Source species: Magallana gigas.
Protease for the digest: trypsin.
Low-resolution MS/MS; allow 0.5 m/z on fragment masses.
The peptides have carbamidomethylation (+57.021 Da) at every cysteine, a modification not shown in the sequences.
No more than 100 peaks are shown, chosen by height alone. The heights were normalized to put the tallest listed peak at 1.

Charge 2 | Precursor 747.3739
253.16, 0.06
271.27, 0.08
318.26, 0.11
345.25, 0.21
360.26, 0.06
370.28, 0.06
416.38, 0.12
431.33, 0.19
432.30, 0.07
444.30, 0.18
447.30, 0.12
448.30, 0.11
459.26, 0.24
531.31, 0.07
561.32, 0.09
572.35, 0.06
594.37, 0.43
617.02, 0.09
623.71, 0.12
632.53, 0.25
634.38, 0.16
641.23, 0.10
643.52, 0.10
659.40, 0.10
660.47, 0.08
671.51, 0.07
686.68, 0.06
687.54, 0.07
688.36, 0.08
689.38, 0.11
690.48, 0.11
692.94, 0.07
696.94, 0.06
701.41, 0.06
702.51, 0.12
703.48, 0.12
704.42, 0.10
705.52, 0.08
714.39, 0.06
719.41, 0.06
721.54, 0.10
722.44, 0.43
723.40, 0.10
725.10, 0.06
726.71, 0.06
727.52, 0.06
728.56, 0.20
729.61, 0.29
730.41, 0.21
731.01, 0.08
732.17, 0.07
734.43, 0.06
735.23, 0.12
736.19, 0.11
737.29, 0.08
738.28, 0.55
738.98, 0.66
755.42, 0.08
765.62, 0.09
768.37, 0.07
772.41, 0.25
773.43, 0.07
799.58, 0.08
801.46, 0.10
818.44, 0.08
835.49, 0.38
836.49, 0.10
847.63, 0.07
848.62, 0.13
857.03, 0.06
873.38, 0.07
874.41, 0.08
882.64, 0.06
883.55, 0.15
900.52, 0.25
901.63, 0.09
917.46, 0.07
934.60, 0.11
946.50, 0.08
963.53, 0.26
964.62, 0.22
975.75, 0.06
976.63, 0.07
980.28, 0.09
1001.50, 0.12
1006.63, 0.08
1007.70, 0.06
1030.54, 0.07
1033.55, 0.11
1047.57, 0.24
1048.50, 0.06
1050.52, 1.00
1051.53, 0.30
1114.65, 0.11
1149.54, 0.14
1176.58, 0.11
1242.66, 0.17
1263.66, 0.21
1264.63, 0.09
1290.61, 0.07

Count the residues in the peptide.
13 amino acid residues.

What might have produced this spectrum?
1. MVNVSQLQFENGK [99%]

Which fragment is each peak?
- 318.26: y3
- 447.30: y4
- 594.37: y5
- 722.44: y6
- 835.49: y7
- 963.53: y8
- 1050.52: y9
- 1149.54: y10
- 1263.66: y11
- 632.53: y11(2+)
- 345.25: b3
- 444.30: b4
- 531.31: b5
- 659.40: b6
- 772.41: b7
- 900.52: b8
- 1047.57: b9
- 1176.58: b10
- 1290.61: b11
- 818.44: y7-17
- 946.50: y8-17
- 1033.55: y9-17
- 755.42: b7-17
- 882.64: b8-18
- 883.55: b8-17
- 1030.54: b9-17
- 738.28: parent-18(2+)
- 723.40: y6 iso1
- 773.43: b7 iso1
- 836.49: y7 iso1
- 901.63: b8 iso1
- 1048.50: b9 iso1
- 1051.53: y9 iso1
- 1264.63: y11 iso1

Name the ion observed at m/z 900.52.
Ion: b8. m/z: 900.52. Corresponds to the first 8 residues (MVNVSQLQ), charge 1+.

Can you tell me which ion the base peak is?
The peak at m/z 1050.52 is y9: the last 9 residues (SQLQFENGK), charge 1+.

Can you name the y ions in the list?
y3, y4, y5, y6, y7, y8, y9, y10 and y11.

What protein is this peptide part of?
PEST proteolytic signal-containing nuclear protein (CGI_10014314, K1QHH8), residues 424 to 436 (not unique: other genes encoding it, 1).